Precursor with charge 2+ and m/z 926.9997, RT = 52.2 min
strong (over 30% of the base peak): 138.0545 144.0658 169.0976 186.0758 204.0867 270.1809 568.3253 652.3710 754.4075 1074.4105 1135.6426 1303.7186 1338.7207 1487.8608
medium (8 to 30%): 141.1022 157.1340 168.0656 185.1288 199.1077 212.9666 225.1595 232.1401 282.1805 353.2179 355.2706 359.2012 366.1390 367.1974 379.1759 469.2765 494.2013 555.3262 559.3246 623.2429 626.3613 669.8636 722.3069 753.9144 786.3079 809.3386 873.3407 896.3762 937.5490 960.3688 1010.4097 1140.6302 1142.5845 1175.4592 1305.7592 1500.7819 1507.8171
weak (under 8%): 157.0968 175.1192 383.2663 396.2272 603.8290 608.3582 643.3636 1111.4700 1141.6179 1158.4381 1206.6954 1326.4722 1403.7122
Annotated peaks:
y1: 175.1192
y3: 359.2012
y5: 555.3262
y6: 626.3613
y9: 937.5490
y9^2: 469.2765
y11: 1135.6426
y11^2: 568.3253
y12: 1206.6954
y13: 1303.7186
y13^2: 652.3710
b2: 185.1288
b3: 282.1805
b4: 353.2179
y6-H2O: 608.3582
y11-H2O^2: 559.3246
y13-H2O^2: 643.3636
a2: 157.1340
HexNAc fragment oxonium: 138.0545
HexNAc fragment oxonium: 144.0658
HexNAc-2H2O oxonium: 168.0656
HexNAc-H2O oxonium: 186.0758
HexNAc oxonium: 204.0867
HexHexNAc oxonium: 366.1390
Y0: 1487.8608
int. PA-CO: 141.1022
int. PA: 169.0976
int. PT: 199.1077
int. PAPT: 367.1974
Sequence: ALPAPTPTLAPVPSR with O-linked sugar of composition HexNAc1Hex1 (+365.132 Da) (unlocalised) (prob. 90%)
Observed mass: 1851.985 Da

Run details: Sample: Bos taurus. Sample details: strain: German Holstein; material: kidney cortex and medulla; medium: total mixed ration, 15% crude protein. Peptides were generated by digestion with trypsin. Instrument used: Q Exactive HF.